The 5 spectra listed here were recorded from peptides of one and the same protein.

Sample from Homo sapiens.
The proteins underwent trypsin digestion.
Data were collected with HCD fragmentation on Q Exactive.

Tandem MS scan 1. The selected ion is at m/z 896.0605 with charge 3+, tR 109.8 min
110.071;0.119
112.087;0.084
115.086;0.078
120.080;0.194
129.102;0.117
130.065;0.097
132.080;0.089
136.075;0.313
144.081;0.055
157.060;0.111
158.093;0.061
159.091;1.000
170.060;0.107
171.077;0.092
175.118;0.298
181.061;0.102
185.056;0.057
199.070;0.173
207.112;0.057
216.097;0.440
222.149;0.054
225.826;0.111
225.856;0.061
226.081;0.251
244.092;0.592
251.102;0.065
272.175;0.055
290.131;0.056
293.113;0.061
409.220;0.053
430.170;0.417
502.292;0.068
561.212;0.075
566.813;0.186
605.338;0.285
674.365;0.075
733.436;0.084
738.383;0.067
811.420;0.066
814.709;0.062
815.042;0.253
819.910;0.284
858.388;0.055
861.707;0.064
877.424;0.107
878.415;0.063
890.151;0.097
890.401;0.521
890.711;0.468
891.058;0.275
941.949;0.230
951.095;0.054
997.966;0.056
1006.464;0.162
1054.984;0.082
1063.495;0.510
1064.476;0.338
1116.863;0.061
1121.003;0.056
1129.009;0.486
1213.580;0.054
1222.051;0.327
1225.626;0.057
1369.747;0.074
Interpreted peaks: 175.118 = y1 | 409.220 = y3 | 605.338 = y5 | 733.436 = y6 | 502.292 = y8++ | 566.813 = y9++ | 738.383 = y12++ | 819.910 = y13++ | 877.424 = y14++ | 941.949 = y15++ | 1006.464 = y16++ | 1063.495 = y17++ | 1129.009 = y18++ | 1222.051 = y19++ | 244.092 = b2 | 430.170 = b3 | 561.212 = b4 | 158.093 = y1-NH3 | 997.966 = y16-NH3++ | 1054.984 = y17-NH3++ | 226.081 = b2-H2O | 216.097 = a2 | 293.113 = internal-YE | 112.087 = R-NH3 immonium | 120.080 = F immonium | 136.075 = Y immonium | 159.091 = W immonium
What it could be:
1) NEWMNEEDYEVDENRKPVSFR: 99%

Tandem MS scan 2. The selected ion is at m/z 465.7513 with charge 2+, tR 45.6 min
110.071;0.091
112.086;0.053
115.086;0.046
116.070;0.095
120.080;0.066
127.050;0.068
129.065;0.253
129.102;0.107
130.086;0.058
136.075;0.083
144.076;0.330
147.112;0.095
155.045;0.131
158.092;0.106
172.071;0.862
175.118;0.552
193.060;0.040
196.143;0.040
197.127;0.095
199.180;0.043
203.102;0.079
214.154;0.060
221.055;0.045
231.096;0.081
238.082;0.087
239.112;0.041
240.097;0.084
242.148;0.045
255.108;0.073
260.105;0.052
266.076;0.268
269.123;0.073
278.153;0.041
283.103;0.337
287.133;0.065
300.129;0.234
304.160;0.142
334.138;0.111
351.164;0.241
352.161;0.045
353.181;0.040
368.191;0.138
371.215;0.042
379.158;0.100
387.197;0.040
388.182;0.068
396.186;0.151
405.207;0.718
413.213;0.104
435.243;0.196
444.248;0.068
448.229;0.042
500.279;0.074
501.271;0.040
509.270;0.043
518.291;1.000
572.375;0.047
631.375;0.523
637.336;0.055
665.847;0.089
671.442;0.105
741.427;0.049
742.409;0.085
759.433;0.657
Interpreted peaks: 175.118 = y1 | 304.160 = y2 | 405.207 = y3 | 518.291 = y4 | 631.375 = y5 | 759.433 = y6 | 172.071 = b1 | 300.129 = b2 | 413.213 = b3 | 158.092 = y1-NH3 | 287.133 = y2-NH3 | 387.197 = y3-H2O | 388.182 = y3-NH3 | 500.279 = y4-H2O | 741.427 = y6-H2O | 742.409 = y6-NH3 | 371.215 = y6-H2O++ | 283.103 = b2-NH3 | 396.186 = b3-NH3 | 509.270 = b4-NH3 | 144.076 = a1 | 203.102 = internal-TE-CO | 214.154 = internal-QL-CO | 231.096 = internal-TE | 242.148 = internal-QL | 112.086 = R-NH3 immonium
What it could be:
1) [+43.0058]-QQLLTER: 90%

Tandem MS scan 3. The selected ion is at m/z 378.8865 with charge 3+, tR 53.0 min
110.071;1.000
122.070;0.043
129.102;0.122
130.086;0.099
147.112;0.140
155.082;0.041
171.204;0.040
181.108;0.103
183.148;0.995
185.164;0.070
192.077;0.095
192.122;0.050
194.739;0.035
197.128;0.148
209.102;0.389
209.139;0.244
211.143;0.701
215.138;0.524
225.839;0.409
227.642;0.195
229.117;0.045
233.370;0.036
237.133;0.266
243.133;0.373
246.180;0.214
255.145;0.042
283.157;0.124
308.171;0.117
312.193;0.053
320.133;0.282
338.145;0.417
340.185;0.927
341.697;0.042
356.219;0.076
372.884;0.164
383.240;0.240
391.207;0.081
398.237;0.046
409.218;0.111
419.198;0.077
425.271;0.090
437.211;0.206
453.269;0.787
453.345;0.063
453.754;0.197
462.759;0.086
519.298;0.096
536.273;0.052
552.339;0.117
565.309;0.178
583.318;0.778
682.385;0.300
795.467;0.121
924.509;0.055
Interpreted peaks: 147.112 = y1 | 246.180 = y2 | 383.240 = y3 | 192.122 = y3++ | 227.642 = y4++ | 583.318 = y5 | 682.385 = y6 | 341.697 = y6++ | 795.467 = y7 | 398.237 = y7++ | 924.509 = y8 | 462.759 = y8++ | 519.298 = y9++ | 211.143 = b2 | 340.185 = b3 | 453.269 = b4 | 552.339 = b5 | 129.102 = y1-H2O | 130.086 = y1-NH3 | 565.309 = y5-H2O | 283.157 = y5-H2O++ | 453.754 = y8-H2O++ | 183.148 = a2 | 312.193 = a3 | 372.884 = parent-H2O+++ | 181.108 = internal-AH-CO | 209.102 = internal-AH | 209.139 = internal-HV-CO | 215.138 = internal-LE-CO | 229.117 = internal-VE | 237.133 = internal-HV | 243.133 = internal-LE | 308.171 = internal-AHV | 320.133 = internal-EAH-H2O | 338.145 = internal-EAH | 356.219 = internal-LEL | 437.211 = internal-VEAH | 110.071 = H immonium
What it could be:
1) PLELVEAHVK: 99%

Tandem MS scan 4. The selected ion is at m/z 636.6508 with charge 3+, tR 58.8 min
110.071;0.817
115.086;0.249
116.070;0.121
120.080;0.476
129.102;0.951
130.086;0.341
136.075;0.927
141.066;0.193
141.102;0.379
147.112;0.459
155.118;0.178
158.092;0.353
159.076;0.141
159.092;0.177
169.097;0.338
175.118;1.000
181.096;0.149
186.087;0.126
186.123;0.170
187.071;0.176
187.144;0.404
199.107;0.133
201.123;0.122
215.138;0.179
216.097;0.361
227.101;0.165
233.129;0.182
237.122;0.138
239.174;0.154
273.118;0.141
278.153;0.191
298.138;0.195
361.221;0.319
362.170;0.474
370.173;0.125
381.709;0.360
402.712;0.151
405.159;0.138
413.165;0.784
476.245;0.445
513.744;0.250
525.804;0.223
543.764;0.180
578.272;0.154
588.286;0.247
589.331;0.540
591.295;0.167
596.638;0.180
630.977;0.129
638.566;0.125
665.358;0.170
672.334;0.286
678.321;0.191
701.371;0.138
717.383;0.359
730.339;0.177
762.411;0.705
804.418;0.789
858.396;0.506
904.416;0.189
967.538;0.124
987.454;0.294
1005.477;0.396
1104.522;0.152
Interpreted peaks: 175.118 = y1 | 361.221 = y3 | 476.245 = y4 | 589.331 = y5 | 717.383 = y6 | 804.418 = y7 | 402.712 = y7++ | 591.295 = b4 | 678.321 = b5 | 904.416 = b7 | 1005.477 = b8 | 1104.522 = b9 | 158.092 = y1-NH3 | 987.454 = b8-H2O | 543.764 = b9-H2O++ | 630.977 = parent-NH3+++ | 120.080 = F immonium | 159.092 = W immonium
What it could be:
1) KFWESPETVSQLDSVR: 99%

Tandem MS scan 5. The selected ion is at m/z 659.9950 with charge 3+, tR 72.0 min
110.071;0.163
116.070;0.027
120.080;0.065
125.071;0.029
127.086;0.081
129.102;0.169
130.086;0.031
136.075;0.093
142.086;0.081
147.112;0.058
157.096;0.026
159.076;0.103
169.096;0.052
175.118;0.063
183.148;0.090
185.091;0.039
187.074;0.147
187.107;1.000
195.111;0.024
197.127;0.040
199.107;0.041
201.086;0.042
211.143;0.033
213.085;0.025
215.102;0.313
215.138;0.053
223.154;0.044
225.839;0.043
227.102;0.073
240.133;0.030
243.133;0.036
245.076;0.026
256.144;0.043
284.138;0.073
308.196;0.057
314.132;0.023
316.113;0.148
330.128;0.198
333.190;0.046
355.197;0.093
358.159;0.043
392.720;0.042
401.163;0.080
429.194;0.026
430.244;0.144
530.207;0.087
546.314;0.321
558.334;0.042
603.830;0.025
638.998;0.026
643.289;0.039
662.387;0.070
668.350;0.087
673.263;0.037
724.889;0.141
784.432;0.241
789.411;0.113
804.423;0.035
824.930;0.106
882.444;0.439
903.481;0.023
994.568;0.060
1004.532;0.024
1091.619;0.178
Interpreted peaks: 147.112 = y1 | 333.190 = y2 | 430.244 = y3 | 558.334 = y4 | 784.432 = y6 | 392.720 = y6++ | 994.568 = y8 | 1091.619 = y9 | 546.314 = y9++ | 603.830 = y10++ | 668.350 = y11++ | 724.889 = y12++ | 789.411 = y13++ | 824.930 = y14++ | 882.444 = y15++ | 215.102 = b2 | 330.128 = b3 | 401.163 = b4 | 530.207 = b5 | 643.289 = b6 | 129.102 = y1-H2O | 130.086 = y1-NH3 | 187.107 = a2 | 183.148 = internal-PI-CO | 185.091 = internal-DP-CO | 195.111 = internal-PP | 199.107 = internal-PE-CO | 201.086 = internal-AE | 211.143 = internal-PI | 213.085 = internal-DP | 215.138 = internal-EI-CO | 227.102 = internal-PE | 243.133 = internal-EI | 245.076 = internal-ED | 256.144 = internal-PW-CO | 284.138 = internal-PW | 308.196 = internal-PPI | 316.113 = internal-DAE | 355.197 = internal-PEK | 358.159 = internal-IED | 429.194 = internal-DAEI | 662.387 = internal-PPIPEK
What it could be:
1) DVDAEIEDPPIPEKPWK: 99%

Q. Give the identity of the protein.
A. SWI/SNF complex subunit SMARCC1 (SMARCC1, Q92922).

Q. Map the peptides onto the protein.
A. KFWESPETVSQLDSVR (41-56), DVDAEIEDPPIPEKPWK (248-264), NEWMNEEDYEVDENRKPVSFR (277-297), PLELVEAHVK (730-739), QQLLTER (933-939).

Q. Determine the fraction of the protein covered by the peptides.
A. 71 of 1105 residues covered (6%).